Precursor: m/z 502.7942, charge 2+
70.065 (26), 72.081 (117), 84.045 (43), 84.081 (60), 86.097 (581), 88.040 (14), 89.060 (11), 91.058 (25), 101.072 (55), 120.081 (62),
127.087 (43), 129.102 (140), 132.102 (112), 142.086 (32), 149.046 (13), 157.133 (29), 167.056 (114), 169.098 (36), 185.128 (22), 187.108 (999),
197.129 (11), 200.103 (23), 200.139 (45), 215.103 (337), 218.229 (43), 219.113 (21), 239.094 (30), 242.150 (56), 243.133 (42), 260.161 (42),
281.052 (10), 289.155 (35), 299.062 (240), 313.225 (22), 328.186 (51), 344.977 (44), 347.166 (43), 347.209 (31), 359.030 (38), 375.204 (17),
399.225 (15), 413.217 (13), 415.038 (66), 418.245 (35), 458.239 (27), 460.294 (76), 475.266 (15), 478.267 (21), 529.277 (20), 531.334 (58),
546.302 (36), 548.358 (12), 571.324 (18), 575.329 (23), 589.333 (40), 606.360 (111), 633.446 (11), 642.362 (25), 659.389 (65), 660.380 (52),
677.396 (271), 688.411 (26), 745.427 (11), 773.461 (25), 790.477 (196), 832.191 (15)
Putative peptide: DVIAKFAQL
ID confidence: almost certain
Mods: none; Chemical formula: C47H77N11O13; Calculated mass: 1003.5702 Da; Precursor error: +3.6 ppm; Matched intensity: 73%; Protein match: Protein RRP5 homolog (PDCD11, Q14690); Location: 1762-1770; Observed mass: 1003.574 Da
Fragment matches: y(1) = 132.10, y(2) = 260.16, y(4) = 478.27, y(5) = 606.36, y(6) = 677.40, y(7) = 790.48, b(2) = 215.10, b(3) = 328.19, b(4) = 399.23, b(7) = 745.43, y(2)-H2O = 242.15, y(2)-NH3 = 243.13, y(5)-NH3 = 589.33, y(6)-NH3 = 660.38, y(7)-NH3 = 773.46, a(1) = 88.04, a(2) = 187.11, IA-CO internal = 157.13, IA internal = 185.13, AQ internal = 200.10, AK internal = 200.14, FA internal = 219.11, IAK internal = 313.23, AKF internal = 347.21, AKFA internal = 418.25, IAKF internal = 460.29, KFAQ internal = 475.27, immonium V = 72.08, immonium Q-NH3 = 84.05, immonium K-NH3 = 84.08, immonium L/I = 86.10, immonium Q = 101.07, immonium F = 120.08

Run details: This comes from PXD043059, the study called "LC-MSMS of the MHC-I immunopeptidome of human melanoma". In terms of species, the sample is from Homo sapiens. Conditions of this sample: extract: MHC class I immunoprecipitated peptides. Protease: none. Acquisition instrument: orbitrap.